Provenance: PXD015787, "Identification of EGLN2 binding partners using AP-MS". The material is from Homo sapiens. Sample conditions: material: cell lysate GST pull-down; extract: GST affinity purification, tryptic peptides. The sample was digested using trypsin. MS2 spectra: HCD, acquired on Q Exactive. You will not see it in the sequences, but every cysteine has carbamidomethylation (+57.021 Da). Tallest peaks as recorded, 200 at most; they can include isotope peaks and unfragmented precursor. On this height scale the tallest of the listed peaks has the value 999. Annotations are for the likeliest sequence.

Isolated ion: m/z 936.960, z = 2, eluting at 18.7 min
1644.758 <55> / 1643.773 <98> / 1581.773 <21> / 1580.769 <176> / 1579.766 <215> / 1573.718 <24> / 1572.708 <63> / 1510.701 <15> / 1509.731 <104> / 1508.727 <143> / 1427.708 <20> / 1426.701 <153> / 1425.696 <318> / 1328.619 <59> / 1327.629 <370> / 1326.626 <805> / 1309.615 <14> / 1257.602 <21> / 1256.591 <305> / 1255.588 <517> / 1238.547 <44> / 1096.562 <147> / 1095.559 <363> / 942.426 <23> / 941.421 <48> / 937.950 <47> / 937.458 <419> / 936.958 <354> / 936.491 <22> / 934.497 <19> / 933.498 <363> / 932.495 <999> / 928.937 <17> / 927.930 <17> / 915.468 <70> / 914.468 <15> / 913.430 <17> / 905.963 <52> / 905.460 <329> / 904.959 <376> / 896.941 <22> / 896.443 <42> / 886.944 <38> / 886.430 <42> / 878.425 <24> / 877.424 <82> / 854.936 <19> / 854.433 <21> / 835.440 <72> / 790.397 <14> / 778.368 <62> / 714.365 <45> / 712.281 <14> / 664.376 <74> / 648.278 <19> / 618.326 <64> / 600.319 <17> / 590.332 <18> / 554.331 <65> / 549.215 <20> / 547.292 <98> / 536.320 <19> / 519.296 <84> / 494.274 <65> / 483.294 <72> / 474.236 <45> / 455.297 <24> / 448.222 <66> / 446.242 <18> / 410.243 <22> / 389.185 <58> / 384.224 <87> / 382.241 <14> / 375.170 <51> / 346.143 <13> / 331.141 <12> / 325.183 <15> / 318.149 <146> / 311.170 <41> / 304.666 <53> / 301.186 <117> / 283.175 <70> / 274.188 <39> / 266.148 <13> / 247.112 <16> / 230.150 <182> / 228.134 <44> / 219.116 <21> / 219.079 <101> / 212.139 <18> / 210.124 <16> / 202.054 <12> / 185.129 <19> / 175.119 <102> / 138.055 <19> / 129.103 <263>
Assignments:
175.119 → y1 +R
274.188 → y2 +V
494.274 → y4 +GY
664.376 → y6 +GL
835.440 → y8 +GN
932.495 → y9 +P
1095.559 → y10 +Y
1255.588 → y11 +C
1326.626 → y12 +A
1425.696 → y13 +V
1643.773 → y15 +AM[Oxidation]
886.430 → y16++ +K
230.150 → b2 +TK
301.186 → b3 +A
448.222 → b4 +M[Oxidation]
547.292 → b5 +V
618.326 → b6 +A
941.421 → b8 +CY
590.332 → y5-NH3
915.468 → y9-NH3
1508.727 → y14-CH4SO
1579.766 → y15-CH4SO
854.433 → y16-CH4SO++
212.139 → b2-H2O
283.175 → b3-H2O
384.224 → b4-CH4SO
483.294 → b5-CH4SO
554.331 → b6-CH4SO
600.319 → b6-H2O
714.365 → b7-CH4SO
877.424 → b8-CH4SO
519.296 → a5
913.430 → a8
904.959 → prec-CH4SO++
936.958 → prec++
219.079 → internal-AM[Oxidation]
219.116 → internal-M[Oxidation]V-CO
228.134 → internal-GLG
247.112 → internal-M[Oxidation]V
318.149 → internal-AM[Oxidation]V
331.141 → internal-VAC
389.185 → internal-AM[Oxidation]VA
446.242 → internal-KAM[Oxidation]V
854.936 → y16-CH4SO++ iso1
878.425 → b8-CH4SO iso1
905.460 → prec-CH4SO++ iso1
905.963 → prec-CH4SO++ iso2
933.498 → y9 iso1
934.497 → y9 iso2
937.458 → prec++ iso1
942.426 → b8 iso1
1096.562 → y10 iso1
1256.591 → y11 iso1
1257.602 → y11 iso2
1327.629 → y12 iso1
1426.701 → y13 iso1
1427.708 → y13 iso2
1509.731 → y14-CH4SO iso1
1580.769 → y15-CH4SO iso1
1581.773 → y15-CH4SO iso2
Peptide: TKAM[Oxidation]VACYPGNGLGYVR
Confidence in the match: 99%
Alternatives: none in contention
Elemental formula: C81H129N23O24S2
Theoretical neutral mass: 1871.9022 Da
Share of listed intensity explained: 87%
Protein: Prolyl hydroxylase EGLN2 (EGLN2, Q96KS0)
Protein positions: 280-296
Species: Homo sapiens
Neutral mass: 1871.905 Da
Order taken from the database: G10-N11, G12-L13, G14-Y15